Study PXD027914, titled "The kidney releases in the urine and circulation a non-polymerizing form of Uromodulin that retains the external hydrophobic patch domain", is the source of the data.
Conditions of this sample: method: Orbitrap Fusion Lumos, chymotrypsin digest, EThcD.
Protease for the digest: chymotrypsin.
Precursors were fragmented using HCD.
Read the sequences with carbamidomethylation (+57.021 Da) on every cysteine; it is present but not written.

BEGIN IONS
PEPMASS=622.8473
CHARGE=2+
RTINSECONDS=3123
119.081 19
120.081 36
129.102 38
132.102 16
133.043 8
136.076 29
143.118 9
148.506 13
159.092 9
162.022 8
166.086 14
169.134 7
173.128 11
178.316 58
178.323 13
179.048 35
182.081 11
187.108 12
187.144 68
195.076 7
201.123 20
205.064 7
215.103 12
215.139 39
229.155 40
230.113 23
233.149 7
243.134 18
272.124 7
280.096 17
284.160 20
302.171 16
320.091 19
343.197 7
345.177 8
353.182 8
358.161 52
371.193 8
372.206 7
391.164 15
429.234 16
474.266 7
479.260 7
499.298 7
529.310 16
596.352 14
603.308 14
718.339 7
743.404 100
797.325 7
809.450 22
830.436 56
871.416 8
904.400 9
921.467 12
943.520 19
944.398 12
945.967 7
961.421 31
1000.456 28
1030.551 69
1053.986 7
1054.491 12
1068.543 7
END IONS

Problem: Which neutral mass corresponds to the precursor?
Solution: 1243.680 Da, the result of (m/z minus 1.00728) times 2.

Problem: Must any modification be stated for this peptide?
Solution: No modification to report.

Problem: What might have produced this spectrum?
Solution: TLSLSPGERATL
Probability correct: 0.99

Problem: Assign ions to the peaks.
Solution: 132.10 -> y1; 187.14 -> a2; 215.14 -> b2; 233.15 -> y2; 284.16 -> b3-H2O; 302.17 -> b3; 372.21 -> y7^2; 743.40 -> y7; 830.44 -> y8; 943.52 -> y9; 1030.55 -> y10

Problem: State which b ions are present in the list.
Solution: b2 and b3.